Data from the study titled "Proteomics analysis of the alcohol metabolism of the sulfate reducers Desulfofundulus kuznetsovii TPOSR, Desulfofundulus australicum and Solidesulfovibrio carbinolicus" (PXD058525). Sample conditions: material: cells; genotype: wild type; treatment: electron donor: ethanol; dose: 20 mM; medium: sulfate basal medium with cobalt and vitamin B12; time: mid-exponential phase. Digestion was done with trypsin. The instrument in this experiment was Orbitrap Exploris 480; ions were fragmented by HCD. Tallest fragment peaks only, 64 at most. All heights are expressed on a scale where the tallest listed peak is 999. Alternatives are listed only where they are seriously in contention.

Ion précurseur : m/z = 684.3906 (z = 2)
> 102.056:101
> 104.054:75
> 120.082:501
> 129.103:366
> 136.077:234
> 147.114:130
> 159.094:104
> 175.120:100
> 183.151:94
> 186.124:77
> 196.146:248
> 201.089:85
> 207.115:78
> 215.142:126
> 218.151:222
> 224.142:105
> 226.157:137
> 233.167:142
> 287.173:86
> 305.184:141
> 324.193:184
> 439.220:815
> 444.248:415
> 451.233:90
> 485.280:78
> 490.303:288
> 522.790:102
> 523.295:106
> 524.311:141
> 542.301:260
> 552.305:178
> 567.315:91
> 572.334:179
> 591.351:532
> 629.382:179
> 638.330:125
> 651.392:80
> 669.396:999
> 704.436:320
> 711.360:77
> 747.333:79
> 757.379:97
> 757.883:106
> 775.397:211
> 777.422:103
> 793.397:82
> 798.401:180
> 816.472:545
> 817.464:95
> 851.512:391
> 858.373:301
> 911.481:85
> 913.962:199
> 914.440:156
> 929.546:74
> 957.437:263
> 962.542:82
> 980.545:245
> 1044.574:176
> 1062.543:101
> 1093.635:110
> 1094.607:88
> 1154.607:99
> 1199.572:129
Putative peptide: [-17.0265]-QLVDLFPKPEAK
Confidence: probable
PTMs: cyclisation to pyroglutamate on the N-terminus
Mass error: +12.4 ppm
Backbone bonds with an ion: 8 of 11
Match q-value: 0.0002
Protein match: Thiosulfate reductase (C3Y92_16355, A0A4P6HN92)
Observed mass: 1366.767 Da
Order taken from the database: Q1-V3, P9-E10
Peaks accounted for: imm E = 102.056; imm F = 120.082; y1-H2O+ = 129.103; y1+ = 147.114; b2-H2O+ = 207.115; y2+ = 218.151; b3+ = 324.193; b4+ = 439.220; y4+ = 444.248; y9++ = 522.790; y9++ 13C = 523.295; a5+ = 524.311; b5+ = 552.305; y5+ = 572.334; y6-H2O+ = 651.392; y6+ = 669.396; y7+ = 816.472; y8+ = 929.546; y9+ = 1044.574